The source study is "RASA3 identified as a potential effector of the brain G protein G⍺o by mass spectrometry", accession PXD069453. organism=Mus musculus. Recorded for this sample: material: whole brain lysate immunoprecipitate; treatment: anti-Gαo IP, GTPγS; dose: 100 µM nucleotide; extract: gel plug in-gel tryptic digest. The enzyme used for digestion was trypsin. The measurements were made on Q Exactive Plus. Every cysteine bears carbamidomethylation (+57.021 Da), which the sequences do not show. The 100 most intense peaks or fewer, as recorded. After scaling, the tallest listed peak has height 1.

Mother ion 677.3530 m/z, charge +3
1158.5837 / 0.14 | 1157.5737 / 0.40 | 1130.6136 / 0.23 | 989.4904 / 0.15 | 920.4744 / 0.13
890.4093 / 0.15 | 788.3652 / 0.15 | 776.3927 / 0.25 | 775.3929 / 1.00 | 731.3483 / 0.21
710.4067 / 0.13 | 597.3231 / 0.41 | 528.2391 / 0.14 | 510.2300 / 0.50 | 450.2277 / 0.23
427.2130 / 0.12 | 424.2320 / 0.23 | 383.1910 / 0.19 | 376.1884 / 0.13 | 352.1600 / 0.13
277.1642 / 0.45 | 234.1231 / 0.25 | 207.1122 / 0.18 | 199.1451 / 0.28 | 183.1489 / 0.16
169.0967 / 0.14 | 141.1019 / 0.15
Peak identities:
450.2277: y4+
775.3929: y7+ +PLD
890.4093: y8+ +D
989.4904: y9+ +V
1157.5737: y11+ +PA
427.2130: b4+
597.3231: b6+ +LG
710.4067: b7+ +I
199.1451: a2+
141.1019: int. PA-CO
169.0967: int. PA
383.1910: int. PAVD
776.3927: y7+ 13C
1158.5837: y11+ 13C
Proposed sequence: [Acetyl]-AIAELGIYPAVDPLDSTSR, tentative
Measured neutral mass: 2029.037 Da